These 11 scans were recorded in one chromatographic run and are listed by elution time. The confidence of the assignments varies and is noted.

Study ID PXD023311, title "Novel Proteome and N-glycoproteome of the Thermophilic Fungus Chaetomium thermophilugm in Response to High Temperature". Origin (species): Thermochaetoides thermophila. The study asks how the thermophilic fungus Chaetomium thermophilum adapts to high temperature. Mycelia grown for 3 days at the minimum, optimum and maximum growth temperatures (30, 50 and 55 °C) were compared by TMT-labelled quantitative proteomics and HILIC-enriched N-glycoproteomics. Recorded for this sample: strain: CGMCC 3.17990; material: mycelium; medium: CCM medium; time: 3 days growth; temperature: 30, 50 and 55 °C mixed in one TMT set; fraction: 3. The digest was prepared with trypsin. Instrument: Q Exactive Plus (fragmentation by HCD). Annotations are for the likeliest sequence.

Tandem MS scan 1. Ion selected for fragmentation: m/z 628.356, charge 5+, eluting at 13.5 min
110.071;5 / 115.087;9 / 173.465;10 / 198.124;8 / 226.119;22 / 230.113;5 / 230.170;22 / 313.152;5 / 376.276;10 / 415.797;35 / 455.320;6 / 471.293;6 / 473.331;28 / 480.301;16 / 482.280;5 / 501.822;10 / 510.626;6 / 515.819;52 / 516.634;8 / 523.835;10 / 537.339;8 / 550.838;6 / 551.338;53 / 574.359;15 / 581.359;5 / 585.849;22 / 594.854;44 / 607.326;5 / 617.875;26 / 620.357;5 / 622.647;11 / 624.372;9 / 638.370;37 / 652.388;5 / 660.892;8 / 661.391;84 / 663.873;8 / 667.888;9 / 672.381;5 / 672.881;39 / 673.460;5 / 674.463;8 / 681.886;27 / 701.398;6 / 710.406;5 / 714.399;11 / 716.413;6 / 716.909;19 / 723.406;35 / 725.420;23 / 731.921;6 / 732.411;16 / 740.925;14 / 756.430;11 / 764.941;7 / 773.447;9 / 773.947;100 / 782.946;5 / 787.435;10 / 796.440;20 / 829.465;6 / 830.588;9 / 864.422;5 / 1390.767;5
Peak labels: 773.947: y10++, 661.391: y8++, 551.338: b7++, 515.819: b6++, 594.854: b8++, 672.881: b10-H2O++, 638.370: b9++, 415.797: y3++, 723.406: b11-H2O++, 473.331: y2, 681.886: b10++, 617.875: y7++, 725.420: y9++, 585.849: b8-H2O++, 230.170: cleaved tag, 226.119: int. QP, 796.440: b12++, 716.909: y9-NH3++, 480.301: b5++, 732.411: b11++, 574.359: y6++, 787.435: b12-H2O++, 523.835: y5++, 376.276: y1, 830.588: y3, 674.463: b2, 198.124: int. QP-CO, 764.941: y10-H2O++, 471.293: b5-H2O++, 716.413: y9-H2O++, 829.465: y11-NH3++, 455.320: y2-H2O, 313.152: int. PQS, 652.388: y8-H2O++, 230.113: int. TQ
Ranking:
  [TMT6plex]-SK[TMT6plex]PTSAASSSTQPQSSTTDK[TMT6plex]PK[TMT6plex], 99%
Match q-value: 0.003; From protein: Uncharacterized protein (CTHT_0055160, G0SBX7); Observed mass: 3136.744 Da

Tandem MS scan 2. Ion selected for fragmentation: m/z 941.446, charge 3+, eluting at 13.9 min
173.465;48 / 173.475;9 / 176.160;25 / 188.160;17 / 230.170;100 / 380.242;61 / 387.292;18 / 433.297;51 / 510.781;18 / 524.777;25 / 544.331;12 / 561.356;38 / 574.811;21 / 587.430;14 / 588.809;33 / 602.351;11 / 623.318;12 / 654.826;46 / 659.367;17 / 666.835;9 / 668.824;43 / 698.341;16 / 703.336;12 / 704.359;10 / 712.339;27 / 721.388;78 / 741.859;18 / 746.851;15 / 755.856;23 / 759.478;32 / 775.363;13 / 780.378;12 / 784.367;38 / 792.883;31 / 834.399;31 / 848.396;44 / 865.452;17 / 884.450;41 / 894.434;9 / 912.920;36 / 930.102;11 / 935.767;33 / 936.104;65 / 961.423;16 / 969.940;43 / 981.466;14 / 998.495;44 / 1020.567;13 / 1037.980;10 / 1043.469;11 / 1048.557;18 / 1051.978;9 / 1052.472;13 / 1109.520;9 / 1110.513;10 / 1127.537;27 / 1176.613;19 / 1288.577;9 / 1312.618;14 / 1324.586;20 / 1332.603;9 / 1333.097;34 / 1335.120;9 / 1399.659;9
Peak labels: no ion series assigned
Ranking: no reliable match
Observed mass: 2821.316 Da

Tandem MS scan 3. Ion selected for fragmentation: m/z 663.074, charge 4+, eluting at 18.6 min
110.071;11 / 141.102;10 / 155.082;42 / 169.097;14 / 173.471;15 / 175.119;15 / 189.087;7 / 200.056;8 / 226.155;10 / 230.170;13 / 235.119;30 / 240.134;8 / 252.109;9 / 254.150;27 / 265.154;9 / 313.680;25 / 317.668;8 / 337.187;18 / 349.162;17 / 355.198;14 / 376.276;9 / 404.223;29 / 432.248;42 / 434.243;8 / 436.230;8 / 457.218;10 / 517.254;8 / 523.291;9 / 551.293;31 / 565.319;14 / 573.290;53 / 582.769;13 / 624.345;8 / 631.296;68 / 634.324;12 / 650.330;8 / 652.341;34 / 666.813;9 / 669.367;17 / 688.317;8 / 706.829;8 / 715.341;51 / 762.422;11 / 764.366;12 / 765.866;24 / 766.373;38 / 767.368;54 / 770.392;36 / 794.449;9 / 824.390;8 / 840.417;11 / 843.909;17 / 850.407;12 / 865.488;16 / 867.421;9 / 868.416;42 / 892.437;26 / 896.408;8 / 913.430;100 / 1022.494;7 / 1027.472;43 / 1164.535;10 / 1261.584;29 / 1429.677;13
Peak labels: 913.430: y7, 631.296: y10++, 573.290: y4, 715.341: y12++, 1027.472: y8, 155.082: int. PG, 766.373: y13++ isotope, 235.119: int. PH, 1261.584: y10, 254.150: int. PGV, 892.437: y16++, 765.866: y13++, 843.909: y15++, 349.162: int. PHN, 175.119: y1, 169.097: int. PA, 355.198: int. TPGV, 582.769: y9++, 230.170: cleaved tag, 1429.677: y12, 110.071: imm(H), 457.218: y7++, 1164.535: y9, 141.102: int. PA-CO, 666.813: y11++, 523.291: int. PGVTPA, 252.109: int. HN, 650.330: b4, 436.230: y3, 688.317: y5, 706.829: y12-NH3++, 517.254: int. PAPHN, 896.408: y7-NH3
Ranking:
  [TMT6plex]-GN[Deamidated]FTNTPGVTPAPHNPQDHFNR via the M+1 peak, 65%
  [TMT6plex]-GNFTN[Deamidated]TPGVTPAPHNPQDHFNR via the M+1 peak, 15%
  [TMT6plex]-GN[Deamidated]FTN[Deamidated]TPGVTPAPHNPQDHFNR, 10%
From protein: Uncharacterized protein (CTHT_0064040, G0SEK2); Observed mass: 2648.267 Da (M+1 peak)

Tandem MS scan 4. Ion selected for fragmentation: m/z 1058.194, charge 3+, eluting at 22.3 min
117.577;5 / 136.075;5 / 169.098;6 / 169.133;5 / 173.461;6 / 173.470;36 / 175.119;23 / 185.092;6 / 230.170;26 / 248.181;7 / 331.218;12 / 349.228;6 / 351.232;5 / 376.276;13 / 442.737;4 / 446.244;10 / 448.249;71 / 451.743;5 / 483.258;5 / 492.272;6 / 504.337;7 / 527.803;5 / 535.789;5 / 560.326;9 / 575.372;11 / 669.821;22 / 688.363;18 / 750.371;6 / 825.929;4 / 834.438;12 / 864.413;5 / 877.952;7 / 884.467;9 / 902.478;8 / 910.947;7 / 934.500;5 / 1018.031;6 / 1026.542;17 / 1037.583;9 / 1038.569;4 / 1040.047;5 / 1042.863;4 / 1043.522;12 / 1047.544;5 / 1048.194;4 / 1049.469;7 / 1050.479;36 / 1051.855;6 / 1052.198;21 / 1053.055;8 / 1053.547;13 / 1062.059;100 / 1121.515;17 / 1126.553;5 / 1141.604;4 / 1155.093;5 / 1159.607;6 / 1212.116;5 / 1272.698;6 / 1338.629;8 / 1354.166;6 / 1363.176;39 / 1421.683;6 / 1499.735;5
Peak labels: 1062.059: y21++, 1363.176: y27++, 230.170: cleaved tag, 175.119: y1, 1052.198: precursor-NH3+++ isotope, 688.363: y6, 1026.542: y20++, 1053.547: y21-NH3++, 331.218: b1, 834.438: y16++, 446.244: b2, 1037.583: y9-NH3, 1053.055: y21-H2O++, 877.952: y17++, 1051.855: precursor-NH3+++, 1018.031: y20-NH3++, 1354.166: y27-H2O++, 1212.116: y24++, 1155.093: y23++, 934.500: y18++, 527.803: y9++, 825.929: y16-NH3++
Ranking:
  [TMT6plex]-TN[Deamidated]STNNADAPSLSPSSGPSTPLRPSSIER via the M+2 peak, 85%
  none of these, 15%
From protein: Uncharacterized protein (CTHT_0057340, G0SCI4); Observed mass: 3171.560 Da (M+2 peak)

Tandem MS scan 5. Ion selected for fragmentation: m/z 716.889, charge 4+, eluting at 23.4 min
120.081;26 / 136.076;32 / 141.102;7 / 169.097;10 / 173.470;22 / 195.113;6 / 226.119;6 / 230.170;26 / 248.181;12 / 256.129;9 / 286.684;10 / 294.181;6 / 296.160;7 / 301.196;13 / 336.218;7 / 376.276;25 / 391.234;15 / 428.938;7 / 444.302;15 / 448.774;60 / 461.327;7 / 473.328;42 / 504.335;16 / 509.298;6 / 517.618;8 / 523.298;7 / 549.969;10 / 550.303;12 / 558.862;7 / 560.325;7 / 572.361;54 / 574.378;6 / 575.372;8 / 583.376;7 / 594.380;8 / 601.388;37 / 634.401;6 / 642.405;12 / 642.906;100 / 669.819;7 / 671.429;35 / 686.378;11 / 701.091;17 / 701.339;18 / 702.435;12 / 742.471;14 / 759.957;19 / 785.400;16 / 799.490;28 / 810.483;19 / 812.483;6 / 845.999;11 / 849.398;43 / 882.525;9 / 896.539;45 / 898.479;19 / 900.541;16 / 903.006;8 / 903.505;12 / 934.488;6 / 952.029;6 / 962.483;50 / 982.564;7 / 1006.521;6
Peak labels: 448.774: y6++, 962.483: b7, 896.539: y6, 849.398: b6, 601.388: y3, 799.490: y5, 230.170: cleaved tag, 376.276: y1, 898.479: b7-CH4SO, 504.335: y2, 785.400: b6-CH4SO, 391.234: int. PPPV, 301.196: y3++, 702.435: y4, 903.505: y16++ isotope, 256.129: int. PAS, 903.006: y16++, 583.376: y3-H2O, 296.160: int. PPT, 934.488: a7, 294.181: int. PPV
Ranking:
  [TMT6plex]-M[Oxidation]QTGGELPPPVPASTSTAPPTPQK[TMT6plex] via the M+1 peak, 90%
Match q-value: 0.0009; From protein: Uncharacterized protein (CTHT_0015210, G0S1X7); Observed mass: 2863.527 Da (M+1 peak)

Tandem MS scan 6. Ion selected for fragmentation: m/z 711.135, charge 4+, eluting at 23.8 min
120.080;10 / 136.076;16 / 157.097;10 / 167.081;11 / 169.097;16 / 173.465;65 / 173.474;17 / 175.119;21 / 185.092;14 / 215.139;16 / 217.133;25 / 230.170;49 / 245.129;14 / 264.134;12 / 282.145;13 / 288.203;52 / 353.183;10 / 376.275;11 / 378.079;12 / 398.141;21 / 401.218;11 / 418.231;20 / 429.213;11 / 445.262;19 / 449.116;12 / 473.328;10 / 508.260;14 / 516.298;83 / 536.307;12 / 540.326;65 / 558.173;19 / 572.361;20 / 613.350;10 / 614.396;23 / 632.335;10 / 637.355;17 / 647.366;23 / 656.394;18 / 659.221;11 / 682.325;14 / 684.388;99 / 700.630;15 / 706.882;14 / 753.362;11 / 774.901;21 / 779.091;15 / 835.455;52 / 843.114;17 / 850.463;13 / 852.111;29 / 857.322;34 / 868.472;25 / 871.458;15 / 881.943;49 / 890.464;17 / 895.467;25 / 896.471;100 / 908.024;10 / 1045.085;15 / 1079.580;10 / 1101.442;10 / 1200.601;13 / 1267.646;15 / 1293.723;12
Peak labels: 540.326: y7++, 288.203: y2, 230.170: cleaved tag, 175.119: y1, 774.901: b10++, 637.355: y9-H2O++, 136.076: imm(Y), 1267.646: b17-H2O++, 682.325: b4, 508.260: b2, 753.362: b5, 120.080: imm(F)
Ranking:
  [TMT6plex]-YDSSASSTYK[TMT6plex]PN[Deamidated]GTK[TMT6plex]FEIR via the M+2 peak, 70%
  none of these, 30%
Observed mass: 2840.511 Da (M+2 peak)

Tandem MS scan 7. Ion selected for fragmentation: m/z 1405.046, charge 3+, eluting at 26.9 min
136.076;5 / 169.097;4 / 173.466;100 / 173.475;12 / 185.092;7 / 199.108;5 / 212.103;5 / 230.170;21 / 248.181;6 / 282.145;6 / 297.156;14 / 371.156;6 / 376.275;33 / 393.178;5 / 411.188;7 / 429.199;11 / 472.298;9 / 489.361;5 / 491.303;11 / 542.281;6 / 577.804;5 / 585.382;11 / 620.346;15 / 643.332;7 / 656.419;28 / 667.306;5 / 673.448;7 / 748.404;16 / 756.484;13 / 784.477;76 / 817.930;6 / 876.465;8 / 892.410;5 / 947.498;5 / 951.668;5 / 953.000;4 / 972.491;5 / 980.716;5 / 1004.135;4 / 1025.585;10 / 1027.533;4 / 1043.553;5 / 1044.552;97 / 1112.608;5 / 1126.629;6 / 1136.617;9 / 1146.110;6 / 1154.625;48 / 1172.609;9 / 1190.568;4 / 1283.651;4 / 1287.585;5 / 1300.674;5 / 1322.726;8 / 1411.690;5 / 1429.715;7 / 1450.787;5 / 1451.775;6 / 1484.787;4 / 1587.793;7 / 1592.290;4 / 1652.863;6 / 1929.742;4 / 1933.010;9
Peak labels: 1044.552: y7, 784.477: b5, 1154.625: b9, 376.275: y1, 656.419: b4, 230.170: cleaved tag, 748.404: y4, 620.346: y3, 297.156: int. AQP, 756.484: a5, 491.303: y2, 429.199: int. PTTE, 585.382: b3, 1025.585: b8, 1136.617: b9-H2O, 1172.609: y8, 472.298: b2, 1322.726: b11, 876.465: y5, 1587.793: y12, 643.332: int. PTTEIT, 1429.715: y10, 1652.863: b14, 1126.629: a9, 371.156: int. PGSE, 542.281: int. PTTEI, 1300.674: y9, 1450.787: b12, 199.108: int. TP, 947.498: y6, 1411.690: y10-H2O, 577.804: y8-H2O++, 169.097: int. PA, 1283.651: y9-NH3, 1027.533: y7-NH3
Ranking:
  [TMT6plex]-LELAQPGSEPAQTTPTTEITTTQSAEQQPAQQEDK[TMT6plex] via the M+1 peak, 95%
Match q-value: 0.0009; From protein: Uncharacterized protein (CTHT_0021640, G0S3L0); Observed mass: 4212.116 Da (M+1 peak)

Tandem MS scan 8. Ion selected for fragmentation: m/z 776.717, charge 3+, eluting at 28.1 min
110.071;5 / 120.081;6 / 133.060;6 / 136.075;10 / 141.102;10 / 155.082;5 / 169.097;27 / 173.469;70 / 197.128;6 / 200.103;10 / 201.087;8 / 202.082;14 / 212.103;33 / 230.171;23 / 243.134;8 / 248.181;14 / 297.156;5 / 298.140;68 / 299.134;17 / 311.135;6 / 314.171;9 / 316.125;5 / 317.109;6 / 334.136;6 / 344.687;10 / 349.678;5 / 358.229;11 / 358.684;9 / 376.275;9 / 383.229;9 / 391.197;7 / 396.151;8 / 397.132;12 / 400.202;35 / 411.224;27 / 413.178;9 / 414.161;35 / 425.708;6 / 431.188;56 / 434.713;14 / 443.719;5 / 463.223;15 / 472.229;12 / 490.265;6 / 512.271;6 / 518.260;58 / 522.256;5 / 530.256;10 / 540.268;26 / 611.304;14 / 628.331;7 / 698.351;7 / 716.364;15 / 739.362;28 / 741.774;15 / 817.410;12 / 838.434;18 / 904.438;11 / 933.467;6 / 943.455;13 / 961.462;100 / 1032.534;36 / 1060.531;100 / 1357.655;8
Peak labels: 1060.531: b9, 961.462: b8, 298.140: int. PAE, 518.260: b3, 431.188: y4, 1032.534: a9, 414.161: y4-NH3, 212.103: int. PN, 169.097: int. PA, 411.224: int. PAEI, 540.268: int. PAEIE, 230.171: cleaved tag, 299.134: int. PNS, 716.364: b5, 611.304: int. PAEIEA, 202.082: y2-H2O, 943.455: b8-H2O, 817.410: b6, 904.438: b7, 358.229: b2, 530.256: y5, 200.103: int. AQ, 141.102: int. PA-CO, 413.178: y4-H2O, 314.171: int. AEI, 1357.655: b12, 243.134: int. EI, 201.087: int. AE, 698.351: b5-H2O, 933.467: a8, 334.136: y3, 197.128: int. VP, 490.265: a3, 317.109: y3-NH3, 133.060: y1, 316.125: y3-H2O
Ranking:
  [TMT6plex]-GAC[Carbamidomethyl]PTTSGVPAEIEAQVPNSN, 99%
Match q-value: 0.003; From protein: Glucanase (CTHT_0031000, G0S477); Observed mass: 2327.129 Da

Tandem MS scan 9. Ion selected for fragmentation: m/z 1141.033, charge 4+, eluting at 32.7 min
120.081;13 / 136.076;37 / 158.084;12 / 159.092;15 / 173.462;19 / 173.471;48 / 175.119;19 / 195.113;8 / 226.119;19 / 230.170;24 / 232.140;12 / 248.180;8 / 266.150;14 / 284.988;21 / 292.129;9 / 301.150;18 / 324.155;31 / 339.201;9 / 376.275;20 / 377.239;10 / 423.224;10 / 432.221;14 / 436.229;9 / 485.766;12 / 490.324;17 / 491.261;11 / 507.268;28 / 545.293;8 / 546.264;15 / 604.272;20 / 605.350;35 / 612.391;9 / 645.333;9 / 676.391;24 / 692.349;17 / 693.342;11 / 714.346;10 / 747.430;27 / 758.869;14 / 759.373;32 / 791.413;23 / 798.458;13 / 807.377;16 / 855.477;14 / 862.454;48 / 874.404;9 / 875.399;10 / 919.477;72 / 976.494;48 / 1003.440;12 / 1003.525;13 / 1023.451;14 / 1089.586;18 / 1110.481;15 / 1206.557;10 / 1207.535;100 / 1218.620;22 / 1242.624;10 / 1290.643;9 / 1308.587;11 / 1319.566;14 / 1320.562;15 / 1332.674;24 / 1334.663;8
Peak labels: 919.477: b7, 862.454: b6, 136.076: imm(Y), 759.373: y6, 324.155: int. PPE, 747.430: b5, 676.391: b4, 230.170: cleaved tag, 175.119: y1, 546.264: y4, 1320.562: y11 isotope, 159.092: imm(W), 1319.566: y11, 855.477: b7-CH4SO, 266.150: int. PPA, 432.221: y3, 798.458: b6-CH4SO, 1003.440: y8, 491.261: int. PPAPQ, 714.346: int. PPEVYQ, 423.224: int. PPEV, 1242.624: b10, 339.201: int. PQI, 645.333: y5, 874.404: y7, 612.391: b4-CH4SO
Ranking:
  [TMT6plex]-M[Oxidation]SIVAN[Deamidated]GPPEVYQPPAPQIGGLGDWEYQGC[Carbamidomethyl]VEDNVNQER via the M+1 peak, 45%
  [TMT6plex]-M[Oxidation]SIVAN[Deamidated]GPPEVYQPPAPQIGGLGDWEYQ[Deamidated]GC[Carbamidomethyl]VEDNVNQER, 15%
  [TMT6plex]-M[Oxidation]SIVAN[Deamidated]GPPEVYQ[Deamidated]PPAPQIGGLGDWEYQGC[Carbamidomethyl]VEDNVNQER, 15%
  [TMT6plex]-M[Oxidation]SIVAN[Deamidated]GPPEVYQPPAPQ[Deamidated]IGGLGDWEYQGC[Carbamidomethyl]VEDNVNQER, 15%
From protein: Glyoxal oxidase-like protein (CTHT_0053960, G0SBL0); Observed mass: 4560.103 Da (M+1 peak)

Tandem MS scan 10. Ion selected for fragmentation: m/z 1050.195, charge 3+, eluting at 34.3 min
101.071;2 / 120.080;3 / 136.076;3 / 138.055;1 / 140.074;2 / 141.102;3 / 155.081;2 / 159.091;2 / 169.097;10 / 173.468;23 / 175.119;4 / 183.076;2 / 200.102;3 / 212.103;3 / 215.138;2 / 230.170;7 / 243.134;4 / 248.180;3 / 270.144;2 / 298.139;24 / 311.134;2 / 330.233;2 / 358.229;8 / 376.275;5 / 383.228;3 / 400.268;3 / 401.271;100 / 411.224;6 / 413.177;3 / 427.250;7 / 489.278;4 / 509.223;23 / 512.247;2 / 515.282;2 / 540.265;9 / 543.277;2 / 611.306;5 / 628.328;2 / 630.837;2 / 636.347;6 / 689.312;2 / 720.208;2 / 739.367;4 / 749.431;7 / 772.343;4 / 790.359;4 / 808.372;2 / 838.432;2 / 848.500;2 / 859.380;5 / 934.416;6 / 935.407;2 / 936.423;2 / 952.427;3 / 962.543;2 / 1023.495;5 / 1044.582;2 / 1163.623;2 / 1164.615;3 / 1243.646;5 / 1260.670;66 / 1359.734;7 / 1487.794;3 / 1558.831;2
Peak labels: 1260.670: y11, 298.139: int. PAE, 509.223: b3, 540.265: int. PAEIE, 358.229: b2, 749.431: y6, 230.170: cleaved tag, 1359.734: y12, 636.347: y5, 411.224: int. PAEI, 934.416: b8-H2O, 611.306: int. PAEIEA, 1243.646: y11-NH3, 175.119: y1, 489.278: y4, 790.359: b6-H2O, 120.080: imm(F), 1487.794: y13, 413.177: int. PNSN, 952.427: b8, 848.500: y7, 543.277: int. PTTSGV, 512.247: int. PNSNV, 689.312: b5-H2O, 962.543: y8, 1163.623: y10, 630.837: y11++, 101.071: imm(Q), 808.372: b6, 330.233: a2, 1558.831: y14
Ranking:
  [TMT6plex]-GAC[Trioxidation]PTTSGVPAEIEAQVPNSNVIFSNIR, 90%
From protein: Glucanase (CTHT_0031000, G0S477); Observed mass: 3147.563 Da

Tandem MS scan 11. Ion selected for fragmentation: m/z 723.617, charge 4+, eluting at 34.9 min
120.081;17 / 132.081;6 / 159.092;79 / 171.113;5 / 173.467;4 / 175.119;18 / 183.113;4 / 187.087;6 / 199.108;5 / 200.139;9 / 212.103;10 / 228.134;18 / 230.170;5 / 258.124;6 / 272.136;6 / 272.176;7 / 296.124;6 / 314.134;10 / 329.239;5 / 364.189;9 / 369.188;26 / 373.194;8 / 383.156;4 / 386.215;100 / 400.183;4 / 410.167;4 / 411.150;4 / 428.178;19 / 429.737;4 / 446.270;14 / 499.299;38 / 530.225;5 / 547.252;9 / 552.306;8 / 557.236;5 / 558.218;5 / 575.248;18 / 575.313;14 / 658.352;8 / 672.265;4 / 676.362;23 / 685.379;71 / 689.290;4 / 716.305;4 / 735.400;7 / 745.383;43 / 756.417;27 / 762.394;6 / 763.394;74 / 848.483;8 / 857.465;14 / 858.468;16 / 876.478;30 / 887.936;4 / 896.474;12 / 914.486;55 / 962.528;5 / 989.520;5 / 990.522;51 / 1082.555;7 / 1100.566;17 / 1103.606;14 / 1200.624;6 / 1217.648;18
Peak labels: 386.215: y3, 159.092: imm(W), 685.379: y5, 914.486: y8, 499.299: y4, 756.417: y6, 369.188: y3-NH3, 428.178: int. NPTD, 175.119: y1, 228.134: int. LN, 575.248: int. PTDNF, 120.081: imm(F), 1100.566: y9, 858.468: y7 isotope, 857.465: y7, 896.474: y8-H2O, 314.134: int. PTD, 212.103: int. NP, 200.139: int. LN-CO, 1082.555: y9-H2O, 296.124: int. PTD-H2O, 258.124: int. AW, 272.136: y2-NH3, 199.108: int. PT, 230.170: cleaved tag, 171.113: int. PT-CO, 329.239: b1
Ranking:
  [TMT6plex]-VNETSIN[Deamidated]LNPTDNFWGTAWIPNR via the M+2 peak, 25%
  [TMT6plex]-VNETSINLN[Deamidated]PTDNFWGTAWIPNR via the M+2 peak, 25%
  [TMT6plex]-VN[Deamidated]ETSINLNPTDNFWGTAWIPNR via the M+2 peak, 15%
  [TMT6plex]-VNETSINLNPTDN[Deamidated]FWGTAWIPNR via the M+2 peak, 10%
  none of these, 25%
From protein: Uncharacterized protein (CTHT_0003710, G0RZP6); Observed mass: 2890.439 Da (M+2 peak)